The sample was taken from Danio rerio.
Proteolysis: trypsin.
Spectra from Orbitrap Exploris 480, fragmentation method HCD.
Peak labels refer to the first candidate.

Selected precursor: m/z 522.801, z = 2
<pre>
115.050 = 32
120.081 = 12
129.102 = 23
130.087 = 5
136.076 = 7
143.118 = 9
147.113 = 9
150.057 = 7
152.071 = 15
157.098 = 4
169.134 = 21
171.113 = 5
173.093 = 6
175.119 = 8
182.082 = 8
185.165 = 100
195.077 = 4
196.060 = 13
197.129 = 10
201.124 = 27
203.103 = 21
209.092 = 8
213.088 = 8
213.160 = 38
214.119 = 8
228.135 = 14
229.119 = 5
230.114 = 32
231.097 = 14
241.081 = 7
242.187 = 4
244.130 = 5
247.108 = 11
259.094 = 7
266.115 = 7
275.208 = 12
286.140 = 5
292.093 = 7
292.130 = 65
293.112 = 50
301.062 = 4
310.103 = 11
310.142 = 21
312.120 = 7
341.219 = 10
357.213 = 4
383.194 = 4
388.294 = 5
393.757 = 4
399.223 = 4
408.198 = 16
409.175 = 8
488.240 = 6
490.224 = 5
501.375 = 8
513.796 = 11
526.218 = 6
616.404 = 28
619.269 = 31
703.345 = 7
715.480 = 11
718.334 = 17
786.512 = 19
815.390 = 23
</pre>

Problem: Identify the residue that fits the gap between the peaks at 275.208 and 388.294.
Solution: The peaks are 113.086 apart, matching leucine or isoleucine (L/I) with residue mass 113.084.

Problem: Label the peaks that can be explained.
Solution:
y1 147.113
y2 275.208
y3 388.294
y4 501.375
y5 616.404
y6 715.480
y7 786.512
y7^2 393.757
b2 259.094
y1-H2O 129.102
y1-NH3 130.087
b2-H2O 241.081
b3-H2O 312.120
b5-H2O 526.218
a2 231.097
prec-H2O^2 513.796

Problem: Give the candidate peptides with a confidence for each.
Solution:
1. EEAVDLLKK (99%)

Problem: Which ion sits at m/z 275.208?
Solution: You are looking at y2 at m/z 275.208, which corresponds to the last 2 residues (KK), charge 1+.

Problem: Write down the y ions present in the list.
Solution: y1, y2, y3, y4, y5, y6 and y7.

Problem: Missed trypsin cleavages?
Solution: The peptide has 1, after K8.